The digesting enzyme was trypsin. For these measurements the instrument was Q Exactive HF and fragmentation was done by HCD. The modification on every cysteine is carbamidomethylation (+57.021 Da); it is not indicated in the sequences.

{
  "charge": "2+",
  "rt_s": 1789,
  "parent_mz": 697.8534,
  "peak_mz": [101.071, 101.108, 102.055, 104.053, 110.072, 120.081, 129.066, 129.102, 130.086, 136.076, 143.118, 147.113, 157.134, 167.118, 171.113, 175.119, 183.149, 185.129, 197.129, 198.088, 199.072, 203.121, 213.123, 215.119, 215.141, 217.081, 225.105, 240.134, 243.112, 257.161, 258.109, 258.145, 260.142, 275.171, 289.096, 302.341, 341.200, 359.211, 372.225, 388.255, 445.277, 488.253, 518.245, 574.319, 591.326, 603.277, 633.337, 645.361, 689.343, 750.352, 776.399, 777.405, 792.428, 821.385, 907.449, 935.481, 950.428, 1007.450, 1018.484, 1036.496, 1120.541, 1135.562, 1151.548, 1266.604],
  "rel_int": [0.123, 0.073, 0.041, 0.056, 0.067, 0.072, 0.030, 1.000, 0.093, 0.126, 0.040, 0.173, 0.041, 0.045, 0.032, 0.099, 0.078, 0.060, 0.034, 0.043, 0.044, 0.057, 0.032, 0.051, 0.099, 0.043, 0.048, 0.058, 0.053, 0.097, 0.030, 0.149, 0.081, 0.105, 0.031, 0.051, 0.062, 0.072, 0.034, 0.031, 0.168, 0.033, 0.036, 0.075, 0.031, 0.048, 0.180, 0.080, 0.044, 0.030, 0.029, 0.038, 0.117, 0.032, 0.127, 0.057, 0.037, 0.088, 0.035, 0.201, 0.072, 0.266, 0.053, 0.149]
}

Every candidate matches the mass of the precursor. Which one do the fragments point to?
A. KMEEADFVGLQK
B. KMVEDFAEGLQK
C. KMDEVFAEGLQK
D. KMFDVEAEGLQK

B, that is, KMVEDFAEGLQK.

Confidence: 99%
Labelled peaks:
147.113	y1
275.171	y2
388.255	y3
445.277	y4
574.319	y5
645.361	y6
792.428	y7
907.449	y8
1036.496	y9
1135.562	y10
1266.604	y11
260.142	b2
359.211	b3
488.253	b4
603.277	b5
750.352	b6
821.385	b7
950.428	b8
1007.450	b9
1120.541	b10
129.102	y1-H2O
130.086	y1-NH3
257.161	y2-H2O
258.145	y2-NH3
1018.484	y9-H2O
341.200	b3-H2O
101.108	a1
689.343	prec-NH3 2+
143.118	int GL-CO
171.113	int GL
258.109	int AEG
101.071	Imm-Q
102.055	Imm-E
104.053	Imm-M
120.081	Imm-F